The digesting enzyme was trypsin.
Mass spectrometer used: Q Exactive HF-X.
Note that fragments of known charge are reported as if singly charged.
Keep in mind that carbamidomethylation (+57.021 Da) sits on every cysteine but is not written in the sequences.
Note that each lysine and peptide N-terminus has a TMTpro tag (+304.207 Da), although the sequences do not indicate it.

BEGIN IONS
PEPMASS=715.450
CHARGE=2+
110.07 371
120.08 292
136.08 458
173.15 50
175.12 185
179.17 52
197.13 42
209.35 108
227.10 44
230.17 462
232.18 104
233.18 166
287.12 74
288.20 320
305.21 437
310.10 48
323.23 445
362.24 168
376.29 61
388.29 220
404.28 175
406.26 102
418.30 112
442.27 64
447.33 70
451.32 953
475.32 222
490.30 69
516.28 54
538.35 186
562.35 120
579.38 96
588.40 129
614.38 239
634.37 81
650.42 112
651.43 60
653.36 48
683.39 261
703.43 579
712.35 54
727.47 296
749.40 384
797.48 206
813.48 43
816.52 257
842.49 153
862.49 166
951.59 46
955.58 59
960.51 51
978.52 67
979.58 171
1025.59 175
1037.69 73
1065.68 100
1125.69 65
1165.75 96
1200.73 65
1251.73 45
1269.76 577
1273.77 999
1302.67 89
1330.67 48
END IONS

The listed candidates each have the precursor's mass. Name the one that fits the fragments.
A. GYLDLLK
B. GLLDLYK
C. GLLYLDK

Selected: B, GLLDLYK.

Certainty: 0.99
Assigned peaks: y_1 451.32; y_2 614.38; y_3 727.47; y_4 842.49; y_5 955.58; b_1 362.24; b_2 475.32; b_3 588.40; b_4 703.43; b_5 816.52; b_6 979.58; a_2 447.33; a_6 951.59; imm Y 136.08; tag ion 305.21